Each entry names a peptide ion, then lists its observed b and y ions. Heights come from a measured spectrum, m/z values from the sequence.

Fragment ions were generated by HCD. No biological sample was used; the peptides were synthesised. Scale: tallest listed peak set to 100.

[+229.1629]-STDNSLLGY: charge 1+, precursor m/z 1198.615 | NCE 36
[
182.081 : 1 <y1>
239.103 : 1 <y2>
317.202 : 19 <b1>
418.250 : 10 <b2>
533.277 : 84 <b3>
647.320 : 57 <b4>
734.352 : 100 <b5>
847.436 : 50 <b6>
960.520 : 15 <b7>
1017.541 : 9 <b8>
]

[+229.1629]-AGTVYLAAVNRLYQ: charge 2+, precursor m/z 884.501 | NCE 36
[
147.076 : 23 <y1>
301.207 : 73 <b1>
310.140 : 28 <y2>
358.229 : 39 <b2>
423.224 : 2 <y3>
459.276 : 100 <b3>
558.345 : 84 <b4>
579.325 : 10 <y4>
673.393 : 69 <b11²⁺>
721.408 : 94 <b5>
729.935 : 27 <b12²⁺>
792.436 : 11 <y6>
811.467 : 43 <b13²⁺>
834.492 : 58 <b6>
863.473 : 28 <y7>
905.529 : 58 <b7>
934.510 : 45 <y8>
976.567 : 55 <b8>
1047.595 : 34 <y9>
1075.635 : 18 <b9>
1189.678 : 6 <b10>
1210.658 : 49 <y10>
1309.726 : 21 <y11>
1410.774 : 10 <y12>
1467.795 : 31 <y13>
]

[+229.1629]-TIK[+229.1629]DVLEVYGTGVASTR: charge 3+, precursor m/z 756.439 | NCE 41
[
175.119 : 21 <y1>
276.167 : 3 <y2>
331.218 : 15 <b1>
363.199 : 4 <y3>
401.284 : 4 <b3²⁺>
434.236 : 6 <y4>
444.302 : 7 <b2>
458.797 : 100 <b4²⁺>
508.331 : 28 <b5²⁺>
533.304 : 3 <y5>
564.873 : 25 <b6²⁺>
590.326 : 8 <y6>
629.395 : 57 <b7²⁺>
678.929 : 19 <b8²⁺>
691.373 : 5 <y7>
748.395 : 20 <y8>
760.460 : 11 <b9²⁺>
788.971 : 4 <b10²⁺>
801.560 : 1 <b3>
839.495 : 2 <b11²⁺>
868.006 : 3 <b12²⁺>
911.458 : 20 <y9>
916.587 : 7 <b4>
969.049 : 1 <y16²⁺>
1010.527 : 11 <y10>
1015.655 : 2 <b5>
1047.098 : 2 <b16²⁺>
1128.739 : 2 <b6>
1139.569 : 9 <y11>
1252.653 : 7 <y12>
1257.782 : 3 <b7>
1351.722 : 7 <y13>
1466.749 : 3 <y14>
]

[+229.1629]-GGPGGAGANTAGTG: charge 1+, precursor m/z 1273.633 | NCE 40
[
287.192 : 60 <b1>
344.213 : 98 <b2>
441.266 : 9 <b3>
498.287 : 55 <b4>
555.309 : 100 <b5>
626.346 : 56 <b6>
683.367 : 70 <b7>
754.405 : 24 <b8>
868.447 : 47 <b9>
969.495 : 14 <b10>
]

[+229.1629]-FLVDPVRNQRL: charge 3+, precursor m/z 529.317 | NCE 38
[
377.239 : 8 <b1>
441.767 : 100 <y7²⁺>
490.323 : 12 <b2>
530.305 : 3 <y4>
548.815 : 1 <y9²⁺>
589.391 : 6 <b3>
704.418 : 53 <b4>
]

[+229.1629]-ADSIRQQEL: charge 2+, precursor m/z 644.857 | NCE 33
[
132.102 : 9 <y1>
261.145 : 6 <y2>
301.207 : 24 <b1>
386.729 : 36 <b5²⁺>
389.203 : 3 <y3>
416.234 : 100 <b2>
450.759 : 24 <b6²⁺>
503.266 : 24 <b3>
514.788 : 21 <b7²⁺>
517.262 : 3 <y4>
579.309 : 79 <b8²⁺>
616.350 : 58 <b4>
673.363 : 6 <y5>
772.451 : 9 <b5>
786.447 : 6 <y6>
873.479 : 73 <y7>
988.506 : 15 <y8>
]

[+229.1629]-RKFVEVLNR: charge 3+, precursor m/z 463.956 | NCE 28
[
175.119 : 67 <y1>
402.246 : 33 <y3>
445.276 : 67 <b5²⁺>
494.811 : 100 <b6²⁺>
501.314 : 33 <y4>
551.353 : 67 <b7²⁺>
608.374 : 100 <b8²⁺>
]